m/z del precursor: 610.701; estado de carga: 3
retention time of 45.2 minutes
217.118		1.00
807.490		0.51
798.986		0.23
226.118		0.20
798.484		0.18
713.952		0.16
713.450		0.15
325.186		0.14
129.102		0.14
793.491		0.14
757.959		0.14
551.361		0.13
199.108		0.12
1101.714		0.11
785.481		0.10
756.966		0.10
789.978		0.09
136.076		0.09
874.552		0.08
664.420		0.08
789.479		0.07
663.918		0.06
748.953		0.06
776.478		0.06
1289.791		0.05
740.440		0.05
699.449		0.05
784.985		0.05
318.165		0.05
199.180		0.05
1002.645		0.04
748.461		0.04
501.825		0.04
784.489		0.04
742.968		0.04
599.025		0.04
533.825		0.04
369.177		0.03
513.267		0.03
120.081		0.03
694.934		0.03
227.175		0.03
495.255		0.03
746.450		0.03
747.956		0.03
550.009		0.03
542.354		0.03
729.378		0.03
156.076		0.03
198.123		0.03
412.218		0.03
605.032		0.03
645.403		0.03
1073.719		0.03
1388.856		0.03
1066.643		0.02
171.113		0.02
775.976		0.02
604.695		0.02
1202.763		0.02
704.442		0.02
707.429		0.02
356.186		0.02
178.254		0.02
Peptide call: LLVRYTKKVPQVSTPT
Confidence in the match: 0.99
Chemical formula: C84H144N22O23 | Matched intensity: 72% | Cleavages seen: 10 of 15 | Protein: Albumin (ALB, P02768) | Location: 431-446 | Taxon: Homo sapiens | Measured neutral mass: 1829.081 Da | Order not fixed by the main ion series: V3-Y5, P10-Q11, P15-T16
Labelled peaks: 217.12 [y2]; 807.49 [b14++]; 798.99 [b14-H2O++ isotope]; 226.12 [int PQ]; 798.48 [b14-H2O++]; 713.95 [b12++ isotope]; 713.45 [b12++]; 325.19 [int VPQ]; 551.36 [b9++]; 199.11 [y2-H2O]; 1101.71 [b9]; 756.97 [b13++]; 136.08 [immonium Y]; 874.55 [b7]; 664.42 [b11++ isotope]; 663.92 [b11++]; 318.17 [y3]; 199.18 [a2]; 1002.65 [b8]; 748.46 [b13-H2O++ isotope]; 501.83 [b8++]; 513.27 [int PQVST]; 227.18 [b2]; 746.45 [b6]; 747.96 [b13-H2O++]; 542.35 [b9-H2O++]; 729.38 [y7]; 198.12 [int PQ-CO]; 412.22 [int PQVS]; 605.03 [prec-H2O+++ isotope]; 645.40 [b5]; 1073.72 [a9]; 604.70 [prec-H2O+++]; 704.44 [b12-H2O++]

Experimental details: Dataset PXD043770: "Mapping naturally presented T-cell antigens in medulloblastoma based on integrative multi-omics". The sample originates from Homo sapiens. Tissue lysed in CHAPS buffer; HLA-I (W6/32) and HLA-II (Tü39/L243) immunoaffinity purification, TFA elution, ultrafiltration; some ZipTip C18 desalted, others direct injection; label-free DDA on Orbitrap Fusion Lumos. Conditions of this sample: material: brain tumor tissue; clinical group: medulloblastoma; extract: HLA class II immunoprecipitation (Tü39 and L243). The analysis was done without digesting the sample with a protease. Spectra were recorded on Orbitrap Fusion Lumos using HCD fragmentation.